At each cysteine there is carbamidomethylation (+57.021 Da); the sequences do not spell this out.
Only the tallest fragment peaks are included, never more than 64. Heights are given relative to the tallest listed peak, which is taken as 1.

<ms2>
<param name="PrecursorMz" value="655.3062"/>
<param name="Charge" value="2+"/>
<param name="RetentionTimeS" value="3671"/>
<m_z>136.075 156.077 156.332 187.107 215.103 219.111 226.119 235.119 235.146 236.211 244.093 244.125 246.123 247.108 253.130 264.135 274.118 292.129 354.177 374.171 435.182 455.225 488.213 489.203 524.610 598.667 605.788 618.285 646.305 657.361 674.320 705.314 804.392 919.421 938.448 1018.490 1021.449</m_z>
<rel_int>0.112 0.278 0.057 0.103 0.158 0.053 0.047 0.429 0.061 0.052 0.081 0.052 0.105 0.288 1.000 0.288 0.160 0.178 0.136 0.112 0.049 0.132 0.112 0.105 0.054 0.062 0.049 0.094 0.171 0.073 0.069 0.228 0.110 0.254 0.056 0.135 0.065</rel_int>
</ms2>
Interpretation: QYVDVSYTTPH
Estimated probability: 0.99
PTMs: none
Molecular formula: C59H84N14O20
Calculated monoisotopic mass: 1308.5986 Da
Mass error: -0.6 ppm
Explained intensity: 78%
Cleavages seen: 9 of 10
Source protein: Vitellogenin (RvY_01073-1, A0A1D1UL42)
Position in protein: 1516-1526
Taxon: Ramazzottius varieornatus
Observed mass: 1308.598 Da
Peptide ends: one end was not made by the enzyme
Assignments: immonium Y (136.08) | y1 (156.08) | internal VS (187.11) | internal VD (215.10) | y2-18 (235.12) | y2 (253.13) | a2 (264.14) | b2-18 (274.12) | b2 (292.13) | y3 (354.18) | b3-17 (374.17) | y4 (455.23) | b4-18 (488.21) | b4-17 (489.20) | y5 (618.29) | prec-18(2+) (646.31) | b6-18 (674.32) | y6 (705.31) | y7 (804.39) | y8 (919.42) | y9 (1018.49)

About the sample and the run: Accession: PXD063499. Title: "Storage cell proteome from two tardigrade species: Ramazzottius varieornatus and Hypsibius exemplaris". The study's record names Ramazzottius varieornatus and Hypsibius exemplaris. Sample conditions: material: storage cells; treatment: starved 48 h. The proteins were cleaved with trypsin. The instrument in this experiment was Orbitrap Exploris 480; ions were fragmented by HCD.